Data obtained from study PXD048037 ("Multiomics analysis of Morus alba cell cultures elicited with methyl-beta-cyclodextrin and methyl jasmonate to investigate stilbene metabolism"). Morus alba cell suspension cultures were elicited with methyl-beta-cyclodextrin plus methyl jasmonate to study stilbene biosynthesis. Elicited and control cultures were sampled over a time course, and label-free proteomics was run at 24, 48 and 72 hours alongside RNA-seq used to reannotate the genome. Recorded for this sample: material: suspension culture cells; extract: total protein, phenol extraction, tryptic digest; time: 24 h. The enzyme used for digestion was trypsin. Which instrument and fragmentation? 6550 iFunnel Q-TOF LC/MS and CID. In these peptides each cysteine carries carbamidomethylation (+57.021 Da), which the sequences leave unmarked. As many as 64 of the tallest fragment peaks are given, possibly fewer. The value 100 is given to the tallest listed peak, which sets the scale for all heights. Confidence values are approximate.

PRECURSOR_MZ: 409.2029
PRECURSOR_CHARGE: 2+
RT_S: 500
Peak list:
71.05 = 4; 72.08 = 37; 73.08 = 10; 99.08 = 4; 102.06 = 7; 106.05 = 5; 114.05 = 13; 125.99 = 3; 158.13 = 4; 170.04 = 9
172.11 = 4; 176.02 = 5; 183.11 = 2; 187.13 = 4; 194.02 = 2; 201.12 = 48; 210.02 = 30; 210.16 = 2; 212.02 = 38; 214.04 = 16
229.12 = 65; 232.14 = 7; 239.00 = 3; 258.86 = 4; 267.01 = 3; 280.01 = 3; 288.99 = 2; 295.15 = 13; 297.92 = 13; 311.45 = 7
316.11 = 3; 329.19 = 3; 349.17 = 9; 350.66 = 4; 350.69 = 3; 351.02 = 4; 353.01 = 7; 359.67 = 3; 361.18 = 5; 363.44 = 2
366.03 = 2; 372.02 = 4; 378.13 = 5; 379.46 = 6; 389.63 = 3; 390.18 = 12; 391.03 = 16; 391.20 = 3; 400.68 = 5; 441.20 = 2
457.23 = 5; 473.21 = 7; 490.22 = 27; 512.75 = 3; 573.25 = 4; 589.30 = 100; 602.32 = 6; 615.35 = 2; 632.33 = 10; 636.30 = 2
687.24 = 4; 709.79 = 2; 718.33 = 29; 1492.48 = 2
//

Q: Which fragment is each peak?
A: 232.14 y2 +GR | 361.18 y3 +E | 490.22 y4 +E | 589.30 y5 +V | 295.15 y5²⁺ | 718.33 y6 +E | 359.67 y6²⁺ | 229.12 b2 +VE | 457.23 b4 +VE | 350.66 y6-H2O²⁺ | 201.12 a2 | 400.68 prec-NH3²⁺ | 316.11 int. EEG | 72.08 V immonium | 102.06 E immonium

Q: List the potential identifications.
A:
1) VEVEEGR: 0.90

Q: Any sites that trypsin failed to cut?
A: None.

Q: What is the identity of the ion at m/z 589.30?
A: The m/z 589.30 peak is y5, meaning the last 5 residues (VEEGR), charge 1+.

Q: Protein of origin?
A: Uncharacterized protein (L484_000338, W9T1P1, Morus notabilis), residues 78 to 84; the same sequence is also encoded elsewhere (other genes: 3).